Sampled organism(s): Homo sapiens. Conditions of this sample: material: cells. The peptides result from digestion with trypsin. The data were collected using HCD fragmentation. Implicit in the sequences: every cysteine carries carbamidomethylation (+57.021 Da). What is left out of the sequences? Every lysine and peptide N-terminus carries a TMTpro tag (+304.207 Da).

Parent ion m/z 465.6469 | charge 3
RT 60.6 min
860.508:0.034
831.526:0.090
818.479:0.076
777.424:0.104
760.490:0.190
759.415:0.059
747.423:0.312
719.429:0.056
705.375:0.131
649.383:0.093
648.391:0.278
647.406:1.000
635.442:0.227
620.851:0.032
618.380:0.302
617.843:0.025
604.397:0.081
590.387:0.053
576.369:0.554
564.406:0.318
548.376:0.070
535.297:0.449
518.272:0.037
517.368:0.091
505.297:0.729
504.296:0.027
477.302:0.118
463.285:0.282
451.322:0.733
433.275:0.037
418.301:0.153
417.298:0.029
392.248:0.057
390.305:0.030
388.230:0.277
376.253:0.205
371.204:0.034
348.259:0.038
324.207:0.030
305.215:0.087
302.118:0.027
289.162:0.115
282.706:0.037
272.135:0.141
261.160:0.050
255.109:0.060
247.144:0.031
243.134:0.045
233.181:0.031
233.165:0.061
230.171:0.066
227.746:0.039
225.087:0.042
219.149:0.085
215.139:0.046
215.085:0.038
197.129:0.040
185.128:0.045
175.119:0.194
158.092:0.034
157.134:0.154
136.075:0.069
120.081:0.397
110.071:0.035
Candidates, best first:
1) SALALAIK	firm, 99%
Elemental formula: C52[13C]14H117N11[15N]4O16; Monoisotopic mass: 1393.9154 Da; Matched intensity: 39%; Bonds covered: 7 of 7; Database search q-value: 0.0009; Protein: Proteasome subunit alpha type-4 (PSMA4, P25789); Residues: 188-195; Measured neutral mass: 1393.919 Da; Order not fixed by the main ion series: none
Annotated peaks:
451.322	y1
564.406	y2
282.706	y2²⁺
635.442	y3
392.248	b1
463.285	b2
576.369	b3
647.406	b4
760.490	b5
831.526	b6
548.376	a3
305.215	whole tag